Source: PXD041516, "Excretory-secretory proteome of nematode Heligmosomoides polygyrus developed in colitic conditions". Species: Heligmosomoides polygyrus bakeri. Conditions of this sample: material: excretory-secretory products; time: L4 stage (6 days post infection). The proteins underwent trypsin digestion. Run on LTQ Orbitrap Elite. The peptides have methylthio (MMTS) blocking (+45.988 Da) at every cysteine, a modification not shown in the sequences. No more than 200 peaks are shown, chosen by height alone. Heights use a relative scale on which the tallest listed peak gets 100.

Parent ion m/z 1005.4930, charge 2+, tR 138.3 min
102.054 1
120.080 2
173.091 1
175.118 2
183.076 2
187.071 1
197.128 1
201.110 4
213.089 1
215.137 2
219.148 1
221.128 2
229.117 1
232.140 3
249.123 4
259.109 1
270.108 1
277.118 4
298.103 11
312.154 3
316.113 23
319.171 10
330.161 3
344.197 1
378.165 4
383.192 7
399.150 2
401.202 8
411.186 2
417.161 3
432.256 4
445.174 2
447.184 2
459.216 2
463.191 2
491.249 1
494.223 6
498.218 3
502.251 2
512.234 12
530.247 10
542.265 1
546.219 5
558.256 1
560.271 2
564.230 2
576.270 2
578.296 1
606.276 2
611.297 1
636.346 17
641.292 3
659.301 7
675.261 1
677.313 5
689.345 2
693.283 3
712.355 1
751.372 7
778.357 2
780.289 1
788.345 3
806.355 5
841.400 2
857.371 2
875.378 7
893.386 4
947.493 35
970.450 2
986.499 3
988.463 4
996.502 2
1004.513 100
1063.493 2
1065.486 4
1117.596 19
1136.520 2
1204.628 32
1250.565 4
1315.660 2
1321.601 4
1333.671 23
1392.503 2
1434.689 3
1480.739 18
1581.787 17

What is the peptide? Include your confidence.
EADITFESLGPVDGFISGR - very strong, 99%

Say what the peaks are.
m/z 947.493: y9
m/z 1204.628: y12
m/z 316.113: b3
m/z 1333.671: y13
m/z 1117.596: y11
m/z 1480.739: y14
m/z 636.346: y6
m/z 1581.787: y15
m/z 512.234: b5-H2O
m/z 298.103: b3-H2O
m/z 319.171: y3
m/z 530.247: b5
m/z 401.202: ADIT internal
m/z 875.378: b8-H2O
m/z 659.301: b6-H2O
m/z 751.372: y7
m/z 677.313: b6
m/z 806.355: b7
m/z 432.256: y4
m/z 893.386: b8
m/z 378.165: TFE internal
m/z 988.463: b9-H2O
m/z 249.123: TF internal
m/z 277.118: FE internal
m/z 232.140: y2
m/z 788.345: b7-H2O
m/z 312.154: PVD internal
m/z 986.499: y10-H2O
m/z 411.186: b4-H2O
m/z 1315.660: y13-H2O
m/z 120.080: immonium F
m/z 221.128: TF-CO internal
m/z 502.251: a5
m/z 1063.493: b10
m/z 175.118: y1
m/z 183.076: b2-H2O
m/z 215.137: IT internal
m/z 778.357: a7
m/z 491.249: ITFE internal
m/z 229.117: DI internal
m/z 259.109: FE-H2O internal
m/z 173.091: a2
m/z 102.054: a1
m/z 187.071: AD internal
m/z 197.128: PV internal

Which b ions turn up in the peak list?
b3, b5, b6, b7, b8 and b10.

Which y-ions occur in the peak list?
y1, y2, y3, y4, y6, y7, y9, y11, y12, y13, y14 and y15.